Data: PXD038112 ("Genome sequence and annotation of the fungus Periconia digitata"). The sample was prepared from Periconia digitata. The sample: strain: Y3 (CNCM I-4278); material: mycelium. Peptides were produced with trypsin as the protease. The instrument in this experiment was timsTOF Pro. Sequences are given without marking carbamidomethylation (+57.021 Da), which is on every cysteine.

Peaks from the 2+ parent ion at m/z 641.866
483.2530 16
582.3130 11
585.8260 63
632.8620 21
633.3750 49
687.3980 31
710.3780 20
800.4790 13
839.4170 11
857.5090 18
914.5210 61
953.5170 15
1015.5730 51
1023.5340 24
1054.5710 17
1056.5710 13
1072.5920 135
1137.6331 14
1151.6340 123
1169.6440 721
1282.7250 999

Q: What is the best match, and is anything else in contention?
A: IPGTGGLVQEALK [firm, 99%]

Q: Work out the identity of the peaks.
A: 687.40 [y6], 800.48 [y7], 857.51 [y8], 914.52 [y9], 1015.57 [y10], 1072.59 [y11], 1169.64 [y12], 483.25 [b6], 1023.53 [b11], 1054.57 [y11-H2O], 1151.63 [y12-H2O], 632.86 [precursor-H2O++], 1282.73 [precursor]